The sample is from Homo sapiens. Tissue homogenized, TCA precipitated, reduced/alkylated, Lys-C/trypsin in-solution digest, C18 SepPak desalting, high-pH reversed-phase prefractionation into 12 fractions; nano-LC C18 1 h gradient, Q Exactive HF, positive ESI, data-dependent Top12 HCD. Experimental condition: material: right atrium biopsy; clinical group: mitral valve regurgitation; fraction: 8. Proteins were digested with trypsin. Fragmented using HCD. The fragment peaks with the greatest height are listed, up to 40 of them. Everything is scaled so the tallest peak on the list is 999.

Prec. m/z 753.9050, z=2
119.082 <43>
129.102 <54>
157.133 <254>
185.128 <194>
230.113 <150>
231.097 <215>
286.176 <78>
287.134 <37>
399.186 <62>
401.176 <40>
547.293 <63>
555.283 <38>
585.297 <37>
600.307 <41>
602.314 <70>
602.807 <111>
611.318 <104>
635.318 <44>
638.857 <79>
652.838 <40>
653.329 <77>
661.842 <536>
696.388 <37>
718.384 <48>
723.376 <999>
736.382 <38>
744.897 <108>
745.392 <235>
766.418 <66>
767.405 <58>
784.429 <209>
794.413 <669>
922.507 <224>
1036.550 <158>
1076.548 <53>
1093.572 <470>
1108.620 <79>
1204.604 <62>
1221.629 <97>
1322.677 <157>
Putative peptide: AITQGNKAPARPAPD, very high, 99%
Modifications: none | Formula: C64H107N21O21 | Calculated mass: 1505.7950 Da | Error: +0.3 ppm | Explained intensity: 96% | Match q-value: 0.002 | Source protein: Myosin-binding protein C, cardiac-type (MYBPC3, Q14896) | Protein positions: 686-700 | Species: Homo sapiens | Neutral mass: 1505.795 Da | Cleavage: one end was not made by the enzyme | Stretches of unproven order: P9-A10, P12-A13, P14-D15
Labelled peaks:
157.133 a2
185.128 b2
230.113 internal TQ
231.097 y2
286.176 b3
287.134 internal TQG
399.186 y4
401.176 internal TQGN
547.293 y11^2
555.283 y5
585.297 b6
602.314 y12-18^2
602.807 y12-17^2
611.318 y12^2
638.857 b13^2
652.838 y13-18^2
653.329 y13-17^2
661.842 y13^2
718.384 y14^2
723.376 y7
744.897 parent-18^2
745.392 parent-17^2
766.418 b8-18
767.405 b8-17
784.429 b8
794.413 y8
922.507 y9
1036.550 y10
1076.548 y11-17
1093.572 y11
1108.620 b11
1204.604 y12-17
1221.629 y12
1322.677 y13